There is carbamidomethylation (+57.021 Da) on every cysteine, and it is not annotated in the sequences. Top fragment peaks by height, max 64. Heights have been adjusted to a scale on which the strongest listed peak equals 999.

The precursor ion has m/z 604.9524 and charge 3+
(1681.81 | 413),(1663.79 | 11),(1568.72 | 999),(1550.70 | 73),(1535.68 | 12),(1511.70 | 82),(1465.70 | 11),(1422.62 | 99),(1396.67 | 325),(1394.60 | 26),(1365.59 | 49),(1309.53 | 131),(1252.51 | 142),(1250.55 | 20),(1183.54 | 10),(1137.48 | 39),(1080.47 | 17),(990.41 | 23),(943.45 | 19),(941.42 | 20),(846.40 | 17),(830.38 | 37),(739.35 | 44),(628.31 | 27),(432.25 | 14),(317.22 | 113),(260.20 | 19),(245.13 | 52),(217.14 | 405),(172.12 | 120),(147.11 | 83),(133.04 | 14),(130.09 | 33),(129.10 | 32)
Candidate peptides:
- MLGN[Deamidated]GRLEAMCFDGIK [0.98]
Modifications: deamidation on N4 | Formula: C76H125N21O24S3 | Explained intensity: 78% | Cleavages seen: 11 of 15 | Species: Spodoptera frugiperda | Neutral mass: 1811.835 Da
Labelled peaks:
mz,ion
129.10,y1-H2O
130.09,y1-NH3
133.04,imm. C(cam)
147.11,y1
217.14,a2
245.13,b2
260.20,y2
317.22,y3
432.25,y4
739.35,y6
941.42,y8
1183.54,y10
1396.67,y12
1511.70,y13
1550.70,y14-H2O
1568.72,y14
1663.79,y15-H2O
1681.81,y15

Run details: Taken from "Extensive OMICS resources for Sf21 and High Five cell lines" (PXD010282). The study covers Spodoptera frugiperda and Trichoplusia ni. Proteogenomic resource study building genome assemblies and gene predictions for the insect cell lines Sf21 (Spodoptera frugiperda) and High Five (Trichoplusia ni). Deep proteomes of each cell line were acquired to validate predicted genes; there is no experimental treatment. Recorded for this sample: strain: High Five; material: cells; extract: tryptic peptides, high pH reversed-phase prefractionated; method: MaxQuant Andromeda peak list, HCD FTMS. Protease: trypsin. Fragment m/z values are singly charged equivalents where a charge could be assigned, and as recorded otherwise.